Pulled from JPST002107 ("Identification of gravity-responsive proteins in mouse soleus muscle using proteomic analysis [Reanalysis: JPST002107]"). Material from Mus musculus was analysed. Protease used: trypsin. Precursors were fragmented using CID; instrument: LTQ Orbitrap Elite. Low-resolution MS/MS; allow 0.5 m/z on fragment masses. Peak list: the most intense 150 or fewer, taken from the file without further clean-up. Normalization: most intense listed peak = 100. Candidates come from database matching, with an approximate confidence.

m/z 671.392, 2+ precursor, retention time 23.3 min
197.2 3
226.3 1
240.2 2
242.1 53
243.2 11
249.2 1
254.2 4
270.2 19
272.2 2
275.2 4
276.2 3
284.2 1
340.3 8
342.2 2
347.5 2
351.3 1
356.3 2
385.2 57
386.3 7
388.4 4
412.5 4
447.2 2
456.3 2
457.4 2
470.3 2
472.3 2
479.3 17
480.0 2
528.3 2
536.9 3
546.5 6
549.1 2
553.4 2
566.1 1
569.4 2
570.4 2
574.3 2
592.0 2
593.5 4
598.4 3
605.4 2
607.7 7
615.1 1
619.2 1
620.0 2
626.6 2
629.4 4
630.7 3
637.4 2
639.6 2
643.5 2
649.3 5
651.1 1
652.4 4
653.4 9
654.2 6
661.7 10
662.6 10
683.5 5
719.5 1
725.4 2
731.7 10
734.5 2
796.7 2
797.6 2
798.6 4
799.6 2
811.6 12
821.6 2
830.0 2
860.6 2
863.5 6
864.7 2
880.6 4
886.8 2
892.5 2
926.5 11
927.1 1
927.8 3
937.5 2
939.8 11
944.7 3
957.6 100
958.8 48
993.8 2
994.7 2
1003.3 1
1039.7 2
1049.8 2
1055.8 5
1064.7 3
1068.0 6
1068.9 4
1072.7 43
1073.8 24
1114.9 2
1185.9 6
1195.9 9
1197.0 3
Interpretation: (cam)-VLDPEGKGTIKK (likely)
Neutral mass: 1340.769 Da
Ions assigned: 275.2 y2, 388.4 y3, 546.5 y5, 731.7 y7, 860.6 y8, 957.6 y9, 479.3 y9++, 1072.7 y10, 1185.9 y11, 270.2 b2, 385.2 b3, 796.7 b7, 1195.9 b11, 472.3 y4-NH3, 939.8 y9-H2O, 242.1 a2, 926.5 a9, 1039.7 a10, 386.3 b3 isotope, 958.8 y9 isotope, 1073.8 y10 isotope, 1197.0 b11 isotope